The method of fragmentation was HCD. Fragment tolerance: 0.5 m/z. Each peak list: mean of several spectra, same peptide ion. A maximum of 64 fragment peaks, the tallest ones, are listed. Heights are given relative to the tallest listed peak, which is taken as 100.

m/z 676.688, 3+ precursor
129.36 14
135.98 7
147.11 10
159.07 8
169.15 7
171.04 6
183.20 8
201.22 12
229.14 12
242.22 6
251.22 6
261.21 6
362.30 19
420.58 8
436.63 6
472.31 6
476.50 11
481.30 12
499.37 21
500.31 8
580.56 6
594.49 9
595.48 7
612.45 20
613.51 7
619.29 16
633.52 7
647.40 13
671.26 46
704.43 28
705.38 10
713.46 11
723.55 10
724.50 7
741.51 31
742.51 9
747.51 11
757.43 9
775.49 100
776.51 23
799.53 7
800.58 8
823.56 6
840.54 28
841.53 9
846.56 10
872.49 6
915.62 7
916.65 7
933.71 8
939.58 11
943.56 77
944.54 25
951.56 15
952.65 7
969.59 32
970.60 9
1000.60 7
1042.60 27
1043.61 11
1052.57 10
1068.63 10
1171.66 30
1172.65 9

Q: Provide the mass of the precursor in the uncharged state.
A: 2027.042 Da, obtained as 3 × (m/z − 1.00728).

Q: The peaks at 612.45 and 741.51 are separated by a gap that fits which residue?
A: The separation is 129.06, consistent with glutamate (E) at residue mass 129.04.

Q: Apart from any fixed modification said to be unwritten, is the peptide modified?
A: Negative.

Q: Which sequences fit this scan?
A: QILDGHGAPAVEVELHTNK - 99%

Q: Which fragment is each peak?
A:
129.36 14 ?
135.98 7 ?
147.11 10 y(1)
159.07 8 ?
169.15 7 ?
171.04 6 ?
183.20 8 ?
201.22 12 ?
229.14 12 ?
242.22 6 b(2)
251.22 6 ?
261.21 6 y(2)
362.30 19 y(3)
420.58 8 ?
436.63 6 ?
472.31 6 ?
476.50 11 ?
481.30 12 ?
499.37 21 y(4)
500.31 8 y(4) iso1
580.56 6 ?
594.49 9 ?
595.48 7 ?
612.45 20 y(5)
613.51 7 y(5) iso1
619.29 16 y(11)++
633.52 7 ?
647.40 13 b(6)-NH3
671.26 46 ?
704.43 28 b(7)-NH3
705.38 10 b(7)-NH3 iso1
713.46 11 ?
723.55 10 y(6)-H2O
724.50 7 ?
741.51 31 y(6)
742.51 9 y(6) iso1
747.51 11 ?
757.43 9 ?
775.49 100 b(8)-NH3
776.51 23 b(8)-NH3 iso1
799.53 7 ?
800.58 8 ?
823.56 6 y(7)-NH3
840.54 28 y(7)
841.53 9 y(7) iso1
846.56 10 ?
872.49 6 b(9)-NH3
915.62 7 ?
916.65 7 ?
933.71 8 ?
939.58 11 ?
943.56 77 ?
944.54 25 ?
951.56 15 y(8)-H2O
952.65 7 ?
969.59 32 y(8)
970.60 9 y(8) iso1
1000.60 7 ?
1042.60 27 b(11)-NH3
1043.61 11 b(11)-NH3 iso1
1052.57 10 ?
1068.63 10 y(9)
1171.66 30 ?
1172.65 9 ?

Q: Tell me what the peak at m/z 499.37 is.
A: m/z 499.37: y(4), the last 4 residues (HTNK), charge 1+.

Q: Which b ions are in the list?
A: b2.